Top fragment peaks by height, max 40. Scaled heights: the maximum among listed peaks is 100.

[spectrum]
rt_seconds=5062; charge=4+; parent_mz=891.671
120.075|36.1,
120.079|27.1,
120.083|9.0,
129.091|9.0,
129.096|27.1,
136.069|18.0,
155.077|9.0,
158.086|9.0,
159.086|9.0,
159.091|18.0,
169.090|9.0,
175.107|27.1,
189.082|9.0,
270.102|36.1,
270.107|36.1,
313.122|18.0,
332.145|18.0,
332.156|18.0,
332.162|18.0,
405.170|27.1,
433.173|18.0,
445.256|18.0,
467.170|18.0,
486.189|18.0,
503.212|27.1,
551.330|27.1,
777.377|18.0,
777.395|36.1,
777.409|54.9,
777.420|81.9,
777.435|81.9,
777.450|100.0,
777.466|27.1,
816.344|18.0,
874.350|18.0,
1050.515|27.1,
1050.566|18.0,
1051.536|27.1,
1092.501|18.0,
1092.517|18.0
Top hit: SENATPAYLTGEFPGDYGWDTAGLSADPETFKR
Confidence: 60%
Other contenders: nothing close
Precursor neutral mass: 3562.655 Da
Peak assignments:
  120.083 immonium F
  159.091 immonium W
  270.107 internal-PGD
  332.162 internal-PAY
  433.173 internal-PGDY
  486.189 b5-NH3
  503.212 b5
  551.330 y4
  777.377 y21^3
  777.420 y6
  816.344 b8-H2O
  1050.515 y9

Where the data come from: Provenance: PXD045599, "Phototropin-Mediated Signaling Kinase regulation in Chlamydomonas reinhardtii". The sample was prepared from Chlamydomonas reinhardtii. Phosphoproteomics of Chlamydomonas reinhardtii wild type and phototropin mutant cells to find kinases in the phototropin signaling pathway. Cells were dark acclimated and then exposed to blue light. Cleavage enzyme: trypsin. The measurements were made on TripleTOF 5600.